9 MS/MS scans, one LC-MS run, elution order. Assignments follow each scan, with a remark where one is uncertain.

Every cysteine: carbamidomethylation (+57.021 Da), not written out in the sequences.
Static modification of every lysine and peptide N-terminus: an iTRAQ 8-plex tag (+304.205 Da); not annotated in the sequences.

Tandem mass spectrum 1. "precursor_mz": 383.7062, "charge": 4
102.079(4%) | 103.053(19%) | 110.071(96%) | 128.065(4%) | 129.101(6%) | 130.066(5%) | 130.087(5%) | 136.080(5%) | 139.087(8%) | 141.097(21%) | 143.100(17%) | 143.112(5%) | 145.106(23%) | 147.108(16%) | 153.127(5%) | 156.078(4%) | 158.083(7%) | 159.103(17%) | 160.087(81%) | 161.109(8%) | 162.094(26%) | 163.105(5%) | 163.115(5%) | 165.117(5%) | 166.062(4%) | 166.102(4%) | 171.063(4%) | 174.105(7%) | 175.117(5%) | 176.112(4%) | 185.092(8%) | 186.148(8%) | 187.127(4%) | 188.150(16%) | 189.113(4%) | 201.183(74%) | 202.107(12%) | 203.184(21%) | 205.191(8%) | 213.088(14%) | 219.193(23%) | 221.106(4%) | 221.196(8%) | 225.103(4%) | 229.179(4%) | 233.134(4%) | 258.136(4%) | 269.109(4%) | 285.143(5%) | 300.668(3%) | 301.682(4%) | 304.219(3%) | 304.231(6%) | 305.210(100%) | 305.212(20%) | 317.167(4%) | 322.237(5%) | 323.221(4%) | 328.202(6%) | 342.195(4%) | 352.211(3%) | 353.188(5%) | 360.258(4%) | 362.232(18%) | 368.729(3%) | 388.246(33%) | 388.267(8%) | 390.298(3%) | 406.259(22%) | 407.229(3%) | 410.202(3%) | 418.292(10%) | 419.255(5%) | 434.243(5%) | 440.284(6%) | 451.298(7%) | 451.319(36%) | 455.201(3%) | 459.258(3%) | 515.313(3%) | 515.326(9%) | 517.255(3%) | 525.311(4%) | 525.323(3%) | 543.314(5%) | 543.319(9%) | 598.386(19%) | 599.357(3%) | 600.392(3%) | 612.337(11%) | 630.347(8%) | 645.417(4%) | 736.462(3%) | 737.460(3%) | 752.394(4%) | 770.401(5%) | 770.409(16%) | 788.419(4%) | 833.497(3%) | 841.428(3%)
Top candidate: none found

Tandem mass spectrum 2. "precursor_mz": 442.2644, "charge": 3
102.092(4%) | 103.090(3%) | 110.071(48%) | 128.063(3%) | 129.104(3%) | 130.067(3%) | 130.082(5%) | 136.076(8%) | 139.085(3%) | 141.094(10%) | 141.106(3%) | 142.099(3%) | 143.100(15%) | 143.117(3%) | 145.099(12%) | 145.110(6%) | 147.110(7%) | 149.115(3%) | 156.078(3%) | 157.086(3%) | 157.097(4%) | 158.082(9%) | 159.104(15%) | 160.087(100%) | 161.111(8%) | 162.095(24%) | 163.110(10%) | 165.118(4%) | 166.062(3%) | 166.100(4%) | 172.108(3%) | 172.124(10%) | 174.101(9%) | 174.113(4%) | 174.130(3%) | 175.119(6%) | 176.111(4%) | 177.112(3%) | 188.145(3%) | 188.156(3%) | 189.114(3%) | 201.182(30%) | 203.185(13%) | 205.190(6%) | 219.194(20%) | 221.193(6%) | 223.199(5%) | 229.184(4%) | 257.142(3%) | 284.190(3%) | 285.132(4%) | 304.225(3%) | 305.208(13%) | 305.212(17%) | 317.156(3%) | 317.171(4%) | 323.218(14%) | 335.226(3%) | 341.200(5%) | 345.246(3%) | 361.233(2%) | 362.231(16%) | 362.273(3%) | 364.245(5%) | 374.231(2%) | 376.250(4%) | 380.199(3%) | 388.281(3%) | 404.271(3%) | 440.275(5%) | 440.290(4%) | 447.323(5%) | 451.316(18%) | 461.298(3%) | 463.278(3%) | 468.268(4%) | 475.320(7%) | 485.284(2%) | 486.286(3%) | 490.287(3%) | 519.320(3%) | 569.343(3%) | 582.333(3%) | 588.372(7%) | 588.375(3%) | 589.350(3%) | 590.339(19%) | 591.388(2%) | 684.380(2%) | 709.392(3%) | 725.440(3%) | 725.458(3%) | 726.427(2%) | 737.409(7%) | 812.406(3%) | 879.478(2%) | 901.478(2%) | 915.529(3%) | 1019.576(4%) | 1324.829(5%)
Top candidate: unassigned

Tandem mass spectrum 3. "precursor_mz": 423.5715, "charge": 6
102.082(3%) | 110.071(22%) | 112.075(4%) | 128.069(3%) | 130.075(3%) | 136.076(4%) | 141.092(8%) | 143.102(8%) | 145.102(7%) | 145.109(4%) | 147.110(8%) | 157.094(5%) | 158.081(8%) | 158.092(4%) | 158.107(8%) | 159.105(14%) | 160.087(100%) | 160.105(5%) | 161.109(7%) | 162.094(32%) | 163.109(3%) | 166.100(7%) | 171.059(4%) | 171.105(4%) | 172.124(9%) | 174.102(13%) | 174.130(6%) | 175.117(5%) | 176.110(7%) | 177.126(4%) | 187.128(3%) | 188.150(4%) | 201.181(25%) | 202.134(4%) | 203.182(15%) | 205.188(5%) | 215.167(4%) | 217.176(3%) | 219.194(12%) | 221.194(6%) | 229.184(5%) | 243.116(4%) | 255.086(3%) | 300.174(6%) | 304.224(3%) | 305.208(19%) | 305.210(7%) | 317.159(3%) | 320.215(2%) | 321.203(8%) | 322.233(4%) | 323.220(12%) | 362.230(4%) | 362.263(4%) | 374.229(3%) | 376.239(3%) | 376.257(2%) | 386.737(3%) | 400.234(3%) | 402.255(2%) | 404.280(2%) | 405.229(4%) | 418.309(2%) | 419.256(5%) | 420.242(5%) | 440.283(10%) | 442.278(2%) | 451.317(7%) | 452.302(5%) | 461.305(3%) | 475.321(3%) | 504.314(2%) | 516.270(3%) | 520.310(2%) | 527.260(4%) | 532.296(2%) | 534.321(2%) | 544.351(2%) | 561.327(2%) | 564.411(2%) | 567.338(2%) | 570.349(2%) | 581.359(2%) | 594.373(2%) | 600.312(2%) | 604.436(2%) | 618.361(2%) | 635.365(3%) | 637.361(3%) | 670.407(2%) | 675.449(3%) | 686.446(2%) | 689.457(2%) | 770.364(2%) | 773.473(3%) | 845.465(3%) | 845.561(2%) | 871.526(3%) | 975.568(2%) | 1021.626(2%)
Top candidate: no reliable match

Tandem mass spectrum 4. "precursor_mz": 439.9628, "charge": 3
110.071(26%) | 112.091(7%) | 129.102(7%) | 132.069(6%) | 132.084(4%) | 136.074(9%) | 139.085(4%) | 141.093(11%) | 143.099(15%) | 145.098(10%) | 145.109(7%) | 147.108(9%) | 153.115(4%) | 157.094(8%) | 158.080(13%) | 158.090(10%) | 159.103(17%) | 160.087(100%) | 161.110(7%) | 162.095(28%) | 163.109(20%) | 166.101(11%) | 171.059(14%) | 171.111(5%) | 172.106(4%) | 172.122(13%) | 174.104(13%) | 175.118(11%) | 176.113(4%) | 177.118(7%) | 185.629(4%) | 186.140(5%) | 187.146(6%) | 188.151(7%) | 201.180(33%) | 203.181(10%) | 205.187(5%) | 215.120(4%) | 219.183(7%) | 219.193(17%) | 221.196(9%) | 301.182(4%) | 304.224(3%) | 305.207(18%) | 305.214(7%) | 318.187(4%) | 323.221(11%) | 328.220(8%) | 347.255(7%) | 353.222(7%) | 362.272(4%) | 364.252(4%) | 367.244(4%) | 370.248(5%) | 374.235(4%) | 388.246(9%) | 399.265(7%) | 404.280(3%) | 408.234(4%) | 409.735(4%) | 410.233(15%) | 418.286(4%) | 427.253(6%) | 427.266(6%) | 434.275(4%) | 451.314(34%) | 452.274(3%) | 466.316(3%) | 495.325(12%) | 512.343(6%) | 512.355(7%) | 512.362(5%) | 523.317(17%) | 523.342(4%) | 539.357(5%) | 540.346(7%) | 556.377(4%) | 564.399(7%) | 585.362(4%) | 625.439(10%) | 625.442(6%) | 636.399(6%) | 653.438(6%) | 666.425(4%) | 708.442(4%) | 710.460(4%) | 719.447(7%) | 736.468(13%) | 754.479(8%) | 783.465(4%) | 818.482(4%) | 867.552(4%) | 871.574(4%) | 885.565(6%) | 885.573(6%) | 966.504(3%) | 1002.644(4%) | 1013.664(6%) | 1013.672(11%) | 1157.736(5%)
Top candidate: unknown

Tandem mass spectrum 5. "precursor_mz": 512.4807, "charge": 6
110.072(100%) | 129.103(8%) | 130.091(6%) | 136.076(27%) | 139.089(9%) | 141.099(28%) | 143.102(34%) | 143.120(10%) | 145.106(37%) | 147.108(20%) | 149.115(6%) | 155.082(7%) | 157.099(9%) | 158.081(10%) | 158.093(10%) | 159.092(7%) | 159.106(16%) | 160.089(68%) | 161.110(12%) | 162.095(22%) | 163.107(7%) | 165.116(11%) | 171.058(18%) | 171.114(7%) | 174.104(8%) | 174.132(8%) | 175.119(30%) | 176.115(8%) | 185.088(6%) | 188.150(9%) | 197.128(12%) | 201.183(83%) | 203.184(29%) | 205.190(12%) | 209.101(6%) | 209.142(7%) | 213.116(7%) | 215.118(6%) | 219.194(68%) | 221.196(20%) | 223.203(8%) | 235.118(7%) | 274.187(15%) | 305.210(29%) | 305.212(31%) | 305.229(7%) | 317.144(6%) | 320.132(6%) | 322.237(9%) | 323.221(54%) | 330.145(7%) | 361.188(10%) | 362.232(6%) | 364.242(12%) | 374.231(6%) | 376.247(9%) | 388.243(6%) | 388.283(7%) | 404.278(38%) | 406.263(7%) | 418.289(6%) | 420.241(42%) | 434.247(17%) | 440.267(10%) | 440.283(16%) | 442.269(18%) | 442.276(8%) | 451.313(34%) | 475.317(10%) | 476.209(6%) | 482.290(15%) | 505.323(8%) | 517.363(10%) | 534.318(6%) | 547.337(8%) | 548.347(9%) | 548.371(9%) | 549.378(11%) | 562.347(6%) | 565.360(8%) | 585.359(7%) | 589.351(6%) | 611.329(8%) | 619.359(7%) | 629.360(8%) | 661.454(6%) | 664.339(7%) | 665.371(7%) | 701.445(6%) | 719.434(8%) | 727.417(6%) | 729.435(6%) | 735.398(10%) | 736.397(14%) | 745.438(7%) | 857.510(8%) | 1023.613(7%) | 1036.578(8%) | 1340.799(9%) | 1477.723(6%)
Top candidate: no confident match

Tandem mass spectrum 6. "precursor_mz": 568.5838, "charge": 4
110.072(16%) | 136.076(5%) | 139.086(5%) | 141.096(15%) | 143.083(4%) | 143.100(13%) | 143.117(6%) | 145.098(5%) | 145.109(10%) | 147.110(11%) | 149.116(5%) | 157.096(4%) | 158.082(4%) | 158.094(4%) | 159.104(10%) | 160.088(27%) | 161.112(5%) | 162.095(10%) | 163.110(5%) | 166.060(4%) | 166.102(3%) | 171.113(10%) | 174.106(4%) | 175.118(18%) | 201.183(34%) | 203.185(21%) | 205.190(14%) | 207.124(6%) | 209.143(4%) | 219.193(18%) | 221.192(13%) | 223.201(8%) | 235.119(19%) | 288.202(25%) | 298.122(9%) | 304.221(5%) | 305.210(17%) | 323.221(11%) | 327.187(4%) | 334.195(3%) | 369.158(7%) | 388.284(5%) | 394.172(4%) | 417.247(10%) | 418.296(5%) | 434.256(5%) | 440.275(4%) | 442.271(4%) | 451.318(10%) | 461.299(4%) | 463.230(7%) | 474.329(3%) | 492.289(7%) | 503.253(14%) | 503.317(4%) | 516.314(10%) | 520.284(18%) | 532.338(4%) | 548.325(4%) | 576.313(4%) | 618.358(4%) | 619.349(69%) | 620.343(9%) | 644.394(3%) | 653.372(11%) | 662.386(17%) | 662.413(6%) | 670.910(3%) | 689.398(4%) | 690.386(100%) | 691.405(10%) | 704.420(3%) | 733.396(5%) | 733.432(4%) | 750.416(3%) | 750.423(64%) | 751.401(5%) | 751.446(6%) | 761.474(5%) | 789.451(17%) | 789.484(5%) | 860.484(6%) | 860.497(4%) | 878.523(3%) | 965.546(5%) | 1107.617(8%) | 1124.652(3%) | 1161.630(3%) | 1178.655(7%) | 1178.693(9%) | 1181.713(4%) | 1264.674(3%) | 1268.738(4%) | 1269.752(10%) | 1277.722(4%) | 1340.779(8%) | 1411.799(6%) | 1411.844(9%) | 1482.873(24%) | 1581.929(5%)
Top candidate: none found

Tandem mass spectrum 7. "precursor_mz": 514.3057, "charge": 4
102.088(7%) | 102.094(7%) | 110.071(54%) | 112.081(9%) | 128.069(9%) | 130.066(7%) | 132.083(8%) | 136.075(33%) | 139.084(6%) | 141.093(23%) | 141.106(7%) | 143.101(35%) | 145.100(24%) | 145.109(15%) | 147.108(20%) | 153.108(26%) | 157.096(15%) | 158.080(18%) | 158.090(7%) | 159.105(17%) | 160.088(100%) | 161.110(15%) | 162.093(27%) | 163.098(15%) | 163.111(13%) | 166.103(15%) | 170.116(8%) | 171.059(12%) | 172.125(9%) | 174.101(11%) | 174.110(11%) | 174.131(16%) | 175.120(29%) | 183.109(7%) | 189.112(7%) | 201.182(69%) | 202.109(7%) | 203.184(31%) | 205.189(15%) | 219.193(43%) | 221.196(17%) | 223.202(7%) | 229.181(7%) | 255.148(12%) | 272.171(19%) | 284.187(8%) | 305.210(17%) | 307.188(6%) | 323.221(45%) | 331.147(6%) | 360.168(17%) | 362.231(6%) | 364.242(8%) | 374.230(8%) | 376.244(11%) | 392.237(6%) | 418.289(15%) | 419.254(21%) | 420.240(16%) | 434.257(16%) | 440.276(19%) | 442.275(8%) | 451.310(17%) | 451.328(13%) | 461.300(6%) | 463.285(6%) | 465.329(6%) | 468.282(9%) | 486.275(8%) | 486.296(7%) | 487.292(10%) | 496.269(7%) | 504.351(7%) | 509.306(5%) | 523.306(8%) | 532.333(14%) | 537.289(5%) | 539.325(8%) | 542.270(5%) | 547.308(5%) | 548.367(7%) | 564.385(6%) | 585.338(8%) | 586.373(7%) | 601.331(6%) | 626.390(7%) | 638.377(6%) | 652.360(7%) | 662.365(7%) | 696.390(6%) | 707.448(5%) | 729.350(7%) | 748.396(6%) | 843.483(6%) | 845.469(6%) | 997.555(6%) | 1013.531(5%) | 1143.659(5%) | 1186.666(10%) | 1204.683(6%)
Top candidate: GVAMVTAVAARLAAHRR
How sure: 0.60
Ion assignments:
  110.071 Imm-H
  158.090 y1-17
  175.120 y1
  305.210 whole tag
  362.231 b1
  374.230 y10(3+)
  440.276 y7(2+)
  461.300 b2
  468.282 y3
  504.351 a3
  532.333 b3
  539.325 y4
  638.377 y12-17(2+)
  845.469 b6-18

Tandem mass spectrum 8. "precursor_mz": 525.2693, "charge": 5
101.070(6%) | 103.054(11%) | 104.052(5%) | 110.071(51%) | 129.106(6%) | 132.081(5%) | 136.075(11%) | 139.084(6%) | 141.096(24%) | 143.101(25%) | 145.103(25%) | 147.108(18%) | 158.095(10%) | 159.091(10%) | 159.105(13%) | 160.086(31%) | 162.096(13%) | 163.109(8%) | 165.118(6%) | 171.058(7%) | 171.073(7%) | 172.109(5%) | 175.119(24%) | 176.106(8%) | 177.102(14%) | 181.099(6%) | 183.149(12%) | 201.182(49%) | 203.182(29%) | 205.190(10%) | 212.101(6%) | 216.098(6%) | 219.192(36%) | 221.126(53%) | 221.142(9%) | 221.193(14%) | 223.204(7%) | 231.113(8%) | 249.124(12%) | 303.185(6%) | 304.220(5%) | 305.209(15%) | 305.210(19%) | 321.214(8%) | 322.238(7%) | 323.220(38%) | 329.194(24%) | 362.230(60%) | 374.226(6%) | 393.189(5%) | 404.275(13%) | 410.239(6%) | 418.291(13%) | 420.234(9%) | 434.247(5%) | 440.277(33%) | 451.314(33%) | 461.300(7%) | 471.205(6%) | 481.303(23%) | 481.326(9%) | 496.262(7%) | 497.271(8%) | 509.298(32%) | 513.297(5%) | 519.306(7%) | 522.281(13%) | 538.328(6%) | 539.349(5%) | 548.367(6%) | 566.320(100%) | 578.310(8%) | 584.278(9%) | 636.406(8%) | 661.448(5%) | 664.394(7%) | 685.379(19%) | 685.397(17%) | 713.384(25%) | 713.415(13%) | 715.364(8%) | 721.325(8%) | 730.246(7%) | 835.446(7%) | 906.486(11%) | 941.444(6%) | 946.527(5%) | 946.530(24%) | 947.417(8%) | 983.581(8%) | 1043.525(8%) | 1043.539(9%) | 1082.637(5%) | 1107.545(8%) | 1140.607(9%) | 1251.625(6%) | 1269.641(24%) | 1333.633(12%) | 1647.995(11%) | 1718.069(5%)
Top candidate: YEEVQRYSRGGPGPGAGRPER
How sure: 0.25
Ion assignments:
  136.075 Imm-Y
  158.095 y1-17
  175.119 y1
  420.234 y8(2+)
  440.277 a1
  497.271 y10(2+)
  685.379 y6
  835.446 y16(2+)
  1107.545 y12

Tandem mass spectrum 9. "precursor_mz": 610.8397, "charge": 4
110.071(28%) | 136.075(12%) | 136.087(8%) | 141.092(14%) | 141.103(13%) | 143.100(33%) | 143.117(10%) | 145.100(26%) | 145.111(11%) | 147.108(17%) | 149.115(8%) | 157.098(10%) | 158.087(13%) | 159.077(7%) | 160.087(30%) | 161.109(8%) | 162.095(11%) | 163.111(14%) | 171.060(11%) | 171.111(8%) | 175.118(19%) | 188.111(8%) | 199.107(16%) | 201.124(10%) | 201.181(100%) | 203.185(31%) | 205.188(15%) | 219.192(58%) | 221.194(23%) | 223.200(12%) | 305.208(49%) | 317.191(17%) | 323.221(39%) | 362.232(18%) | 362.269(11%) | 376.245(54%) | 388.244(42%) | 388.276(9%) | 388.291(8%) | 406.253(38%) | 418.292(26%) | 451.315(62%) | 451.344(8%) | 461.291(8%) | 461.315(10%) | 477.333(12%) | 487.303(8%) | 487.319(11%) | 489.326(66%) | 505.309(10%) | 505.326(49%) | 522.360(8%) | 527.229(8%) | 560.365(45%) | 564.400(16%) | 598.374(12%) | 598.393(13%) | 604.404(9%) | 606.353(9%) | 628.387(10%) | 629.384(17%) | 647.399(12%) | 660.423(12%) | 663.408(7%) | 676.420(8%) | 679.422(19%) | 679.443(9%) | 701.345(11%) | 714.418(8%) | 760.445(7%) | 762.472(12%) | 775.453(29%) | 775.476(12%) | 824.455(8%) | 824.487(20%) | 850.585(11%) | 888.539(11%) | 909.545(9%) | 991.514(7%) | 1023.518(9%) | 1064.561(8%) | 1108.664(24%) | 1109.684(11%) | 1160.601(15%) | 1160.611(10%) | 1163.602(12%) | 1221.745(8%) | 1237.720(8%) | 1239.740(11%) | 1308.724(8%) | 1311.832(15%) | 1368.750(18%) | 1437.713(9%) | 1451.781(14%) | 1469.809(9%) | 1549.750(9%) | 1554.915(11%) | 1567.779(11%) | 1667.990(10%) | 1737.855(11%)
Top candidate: IKEEMETFPEKF
How sure: 0.60
Ion assignments:
  418.292 b1
  598.393 y2
  606.353 precursor-18(4+)
  824.487 y4
  850.585 b2
  1108.664 b4
  1239.740 b5
  1368.750 b6
  1451.781 b7-18
  1469.809 b7

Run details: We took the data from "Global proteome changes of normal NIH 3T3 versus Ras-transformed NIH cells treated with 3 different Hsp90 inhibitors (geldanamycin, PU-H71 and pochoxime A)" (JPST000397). The sample analysed here came from Mus musculus. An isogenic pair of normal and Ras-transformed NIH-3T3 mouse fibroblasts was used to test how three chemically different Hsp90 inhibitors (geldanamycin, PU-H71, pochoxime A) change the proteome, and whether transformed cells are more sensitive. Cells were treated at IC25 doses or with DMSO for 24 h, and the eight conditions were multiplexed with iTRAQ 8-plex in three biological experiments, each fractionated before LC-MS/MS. Enzymatic digestion was performed using trypsin. Measurements were performed with TripleTOF 5600 as the instrument.